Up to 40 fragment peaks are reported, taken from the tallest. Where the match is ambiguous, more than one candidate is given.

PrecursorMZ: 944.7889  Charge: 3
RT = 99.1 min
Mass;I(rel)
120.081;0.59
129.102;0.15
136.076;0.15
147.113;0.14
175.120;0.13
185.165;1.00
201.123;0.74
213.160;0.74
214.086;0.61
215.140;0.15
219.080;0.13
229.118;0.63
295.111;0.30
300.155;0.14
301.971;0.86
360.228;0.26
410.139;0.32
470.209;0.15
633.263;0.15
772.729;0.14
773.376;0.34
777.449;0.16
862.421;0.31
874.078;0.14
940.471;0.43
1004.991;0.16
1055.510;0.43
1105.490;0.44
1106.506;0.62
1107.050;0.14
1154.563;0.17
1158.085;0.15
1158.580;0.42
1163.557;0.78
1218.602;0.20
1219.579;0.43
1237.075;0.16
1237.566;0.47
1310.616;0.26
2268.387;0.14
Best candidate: VIFM(ox)DTTEGVSSVIRPYWSEATGDR
ID confidence: good, 90%
Mods: oxidation on M4; Share of listed intensity explained: 52%; Cleavages seen: 8 of 24; Neutral mass: 2831.345 Da; Residues the ladder does not order: V1-I2, D5-T6, G9-V10, S11-D24
Matched peaks: 120.081: F immonium | 136.076: Y immonium | 175.120: y1 | 185.165: a2 | 213.160: b2 | 295.111: int FM(ox) | 360.228: b3 | 410.139: int FM(ox)D | 862.421: y15(2+) | 874.078: y23(3+) | 940.471: y17(2+) | 1004.991: y18(2+) | 1055.510: y19(2+) | 1154.563: y21-H2O(2+) | 1163.557: y21(2+) | 1219.579: b12-CH4SO | 1237.075: y22(2+) | 1237.566: y22(2+) M+1 | 1310.616: y23(2+)

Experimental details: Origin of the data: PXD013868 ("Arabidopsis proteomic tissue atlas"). The sample under study is from Arabidopsis thaliana. Recorded for this sample: strain: Columbia-0; genotype: wild type. The enzyme used for digestion was trypsin. Spectra from Q Exactive HF, fragmentation method HCD.